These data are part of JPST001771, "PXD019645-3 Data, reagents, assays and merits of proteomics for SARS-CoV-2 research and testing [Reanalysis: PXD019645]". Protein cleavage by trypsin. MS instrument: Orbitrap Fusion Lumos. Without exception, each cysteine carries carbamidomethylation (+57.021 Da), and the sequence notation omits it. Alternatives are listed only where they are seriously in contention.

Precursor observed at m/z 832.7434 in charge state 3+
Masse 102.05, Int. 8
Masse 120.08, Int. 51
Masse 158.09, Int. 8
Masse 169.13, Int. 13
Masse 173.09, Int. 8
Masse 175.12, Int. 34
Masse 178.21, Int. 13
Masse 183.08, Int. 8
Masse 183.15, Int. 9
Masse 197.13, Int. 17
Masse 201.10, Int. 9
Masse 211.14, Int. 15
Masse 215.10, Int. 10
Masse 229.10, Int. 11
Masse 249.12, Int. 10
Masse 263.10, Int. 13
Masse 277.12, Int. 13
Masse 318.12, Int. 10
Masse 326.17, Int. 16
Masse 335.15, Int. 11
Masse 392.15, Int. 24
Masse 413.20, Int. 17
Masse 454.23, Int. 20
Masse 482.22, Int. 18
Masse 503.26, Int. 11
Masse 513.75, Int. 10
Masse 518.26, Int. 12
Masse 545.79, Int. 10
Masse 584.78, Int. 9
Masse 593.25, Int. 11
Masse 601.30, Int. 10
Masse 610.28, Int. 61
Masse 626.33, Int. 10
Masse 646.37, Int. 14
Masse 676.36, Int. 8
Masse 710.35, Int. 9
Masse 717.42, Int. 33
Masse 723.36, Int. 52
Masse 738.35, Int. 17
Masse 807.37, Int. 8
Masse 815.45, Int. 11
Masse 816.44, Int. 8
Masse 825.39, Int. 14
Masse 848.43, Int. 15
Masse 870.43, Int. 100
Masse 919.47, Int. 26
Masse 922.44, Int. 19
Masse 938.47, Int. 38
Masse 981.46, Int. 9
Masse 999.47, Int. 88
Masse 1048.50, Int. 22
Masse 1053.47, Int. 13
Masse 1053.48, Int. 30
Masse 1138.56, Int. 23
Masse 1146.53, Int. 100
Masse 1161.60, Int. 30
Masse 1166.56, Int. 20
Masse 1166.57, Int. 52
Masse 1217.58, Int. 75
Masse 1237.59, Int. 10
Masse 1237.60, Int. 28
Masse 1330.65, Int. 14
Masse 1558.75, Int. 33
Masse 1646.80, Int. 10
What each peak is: {"175.12": "y1 +R", "335.15": "y2 +C", "482.22": "y3 +F", "610.28": "y4 +Q", "723.36": "y5 +I", "870.43": "y6 +F", "999.47": "y7 +E", "1146.53": "y8 +F", "1217.58": "y9 +A", "1330.65": "y10 +L", "1558.75": "y12 +PM", "211.14": "b2 +IP", "938.47": "b8", "518.26": "b9++ +P", "1166.57": "b10 +M", "158.09": "y1-NH3", "318.12": "y2-NH3", "593.25": "y4-NH3", "981.46": "y7-H2O", "183.15": "a2", "1138.56": "a10", "169.13": "internal PV-CO", "197.13": "internal PV", "201.10": "internal PM-CO", "229.10": "internal PM", "249.12": "internal FE-CO", "277.12": "internal FE", "326.17": "internal PVE", "454.23": "internal PVEQ", "601.30": "internal PVEQF", "738.35": "internal PVEQFH", "102.05": "Imm-E", "120.08": "Imm-F"}
Top candidate: IPVEQFHSPMLAFEFIQFCR, 0.99
Modifications: only the fixed ones | Elemental formula: C117H170N28O29S2 | Calculated monoisotopic mass: 2495.2130 Da | Error: -1.9 ppm | Intensity explained: 67% | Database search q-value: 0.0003 | Observed mass: 2495.208 Da | Stretches of unproven order: I1-P2, V3-S8